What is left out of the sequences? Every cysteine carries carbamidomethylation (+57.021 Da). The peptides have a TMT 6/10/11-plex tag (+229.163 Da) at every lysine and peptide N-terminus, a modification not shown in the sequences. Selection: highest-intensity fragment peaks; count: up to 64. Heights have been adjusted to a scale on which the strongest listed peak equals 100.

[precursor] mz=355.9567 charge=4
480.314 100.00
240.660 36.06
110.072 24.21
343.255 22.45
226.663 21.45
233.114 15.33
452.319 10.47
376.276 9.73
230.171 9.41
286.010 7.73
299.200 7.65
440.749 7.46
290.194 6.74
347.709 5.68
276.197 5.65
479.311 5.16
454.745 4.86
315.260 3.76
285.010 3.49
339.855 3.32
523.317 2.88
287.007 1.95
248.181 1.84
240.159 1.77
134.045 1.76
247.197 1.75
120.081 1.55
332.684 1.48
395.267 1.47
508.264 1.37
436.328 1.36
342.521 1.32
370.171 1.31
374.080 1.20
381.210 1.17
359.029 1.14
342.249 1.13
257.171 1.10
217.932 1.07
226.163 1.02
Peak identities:
y1 376.276
y2^2 257.171
b2 508.264
b3^2 332.684
b4^2 381.210
b5^2 454.745
immonium H 110.072
immonium F 120.081
whole tag 230.171
Top candidate: YDRPFHK - 90%
PTMs: only the fixed ones; Molecular formula: C61[13C]8H103N15[15N]2O15; Explained intensity: 16%; Residues the ladder does not order: Y1-D2

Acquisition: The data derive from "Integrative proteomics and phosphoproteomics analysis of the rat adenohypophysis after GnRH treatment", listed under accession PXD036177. Organism(s): Rattus norvegicus. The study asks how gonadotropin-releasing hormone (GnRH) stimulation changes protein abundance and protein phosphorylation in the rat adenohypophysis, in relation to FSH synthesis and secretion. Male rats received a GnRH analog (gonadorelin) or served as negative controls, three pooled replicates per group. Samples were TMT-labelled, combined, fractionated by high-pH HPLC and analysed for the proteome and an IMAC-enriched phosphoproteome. Sample details: material: adenohypophysis; multiplexed conditions: negative control and GnRH (gonadorelin) treated. Proteins were subjected to digestion with trypsin. Instrument: Q Exactive HF, HCD.